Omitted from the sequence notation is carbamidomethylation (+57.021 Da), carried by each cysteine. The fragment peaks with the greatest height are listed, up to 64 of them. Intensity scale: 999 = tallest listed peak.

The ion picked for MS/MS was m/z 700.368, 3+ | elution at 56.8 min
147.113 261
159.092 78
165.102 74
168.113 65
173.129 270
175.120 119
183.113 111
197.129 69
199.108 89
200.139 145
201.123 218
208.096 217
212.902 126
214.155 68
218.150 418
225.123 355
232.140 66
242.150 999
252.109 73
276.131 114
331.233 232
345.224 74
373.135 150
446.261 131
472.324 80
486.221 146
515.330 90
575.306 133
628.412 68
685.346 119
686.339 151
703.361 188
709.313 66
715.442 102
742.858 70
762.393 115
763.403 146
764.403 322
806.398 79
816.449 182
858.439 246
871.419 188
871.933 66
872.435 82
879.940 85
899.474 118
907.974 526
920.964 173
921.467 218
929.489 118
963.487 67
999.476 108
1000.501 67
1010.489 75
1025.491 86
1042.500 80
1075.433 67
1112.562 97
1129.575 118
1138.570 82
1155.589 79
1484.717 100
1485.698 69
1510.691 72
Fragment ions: y1 at 147.113, y2 at 218.150, y3 at 331.233, y4 at 446.261, y5 at 575.306, y6 at 703.361, y7 at 816.449, y14(2+) at 879.940, y15(2+) at 929.489, b2 at 242.150, b9 at 1112.562, y2-H2O at 200.139, y2-NH3 at 201.123, y6-H2O at 685.346, y6-NH3 at 686.339, y14-NH3(2+) at 871.419, y15-NH3(2+) at 920.964, b2-NH3 at 225.123, a2 at 214.155, int QED at 373.135, int IQED at 486.221, imm. W at 159.092, y15-NH3(2+)+i at 921.467
Candidate sequences:
* LQVNADREWK[Carbamyl]IQEDIAK 0.90
Mods: carbamylation on K10
Monoisotopic mass: 2098.0807 Da
Matched intensity: 51%
Bonds covered: 10 of 16
Protein match: Apple domain-containing protein (DPMN_062230, A0A9D4C9F4)
Residues: 34-50
Stretches of unproven order: L1-Q2, N4-W9

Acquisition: The sample originates from Dreissena polymorpha. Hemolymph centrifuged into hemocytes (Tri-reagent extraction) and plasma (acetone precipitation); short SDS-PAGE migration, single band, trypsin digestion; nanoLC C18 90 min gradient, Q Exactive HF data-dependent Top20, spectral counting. The digesting enzyme was trypsin. Instrument for these spectra: Q Exactive HF.